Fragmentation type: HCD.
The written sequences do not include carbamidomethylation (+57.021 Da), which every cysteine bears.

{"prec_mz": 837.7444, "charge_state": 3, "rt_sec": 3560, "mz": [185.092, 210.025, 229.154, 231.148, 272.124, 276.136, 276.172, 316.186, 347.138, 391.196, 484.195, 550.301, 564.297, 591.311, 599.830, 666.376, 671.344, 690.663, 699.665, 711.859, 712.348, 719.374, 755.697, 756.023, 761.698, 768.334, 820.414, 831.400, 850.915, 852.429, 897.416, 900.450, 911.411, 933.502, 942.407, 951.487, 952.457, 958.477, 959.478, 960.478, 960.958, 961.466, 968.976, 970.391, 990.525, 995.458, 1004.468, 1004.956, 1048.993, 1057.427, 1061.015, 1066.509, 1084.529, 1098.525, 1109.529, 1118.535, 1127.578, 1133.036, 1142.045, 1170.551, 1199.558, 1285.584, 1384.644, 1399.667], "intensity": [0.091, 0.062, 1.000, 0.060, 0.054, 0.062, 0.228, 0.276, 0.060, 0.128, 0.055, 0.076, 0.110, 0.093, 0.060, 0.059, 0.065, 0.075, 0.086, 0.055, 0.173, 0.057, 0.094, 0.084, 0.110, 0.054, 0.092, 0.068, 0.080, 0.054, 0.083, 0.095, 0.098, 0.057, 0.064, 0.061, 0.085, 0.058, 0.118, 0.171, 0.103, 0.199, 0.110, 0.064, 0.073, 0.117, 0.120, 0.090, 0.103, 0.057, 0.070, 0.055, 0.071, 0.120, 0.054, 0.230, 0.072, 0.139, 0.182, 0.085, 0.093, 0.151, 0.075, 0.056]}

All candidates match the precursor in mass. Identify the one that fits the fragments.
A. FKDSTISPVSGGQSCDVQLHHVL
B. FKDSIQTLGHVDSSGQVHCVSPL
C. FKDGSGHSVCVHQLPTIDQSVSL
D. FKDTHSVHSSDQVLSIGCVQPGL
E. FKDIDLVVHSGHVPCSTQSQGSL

Answer: B
Compare the matched b and y ions: 4 for A, 25 for B, 5 for C, 5 for D and 5 for E.

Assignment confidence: 99%
Annotated peaks: 229.15 = y2 +PL | 316.19 = y3 +S | 712.35 = y6 +HCV | 1170.55 = y11 | 1285.58 = y12 +D | 1384.64 = y13 +V | 960.96 = y18^2 | 1061.02 = y20^2 +SI | 1118.54 = y21^2 +D | 276.17 = b2 +FK | 391.20 = b3 +D | 591.31 = b5 +SI | 719.37 = b6 +Q | 820.41 = b7 +T | 933.50 = b8 +L | 990.53 = b9 +G | 1127.58 = b10 +H | 564.30 = b10^2 | 671.34 = b12^2 +VD | 850.92 = b16^2 | 900.45 = b17^2 +V | 968.98 = b18^2 +H | 1048.99 = b19^2 +C | 1098.53 = b20^2 +V | 1142.05 = b21^2 +S | 1066.51 = y10-NH3 | 952.46 = y18-NH3^2 | 1109.53 = y21-H2O^2 | 1133.04 = b21-H2O^2 | 185.09 = internal-SP | 347.14 = internal-CVS | 484.20 = internal-HCVS | 961.47 = y18^2 iso1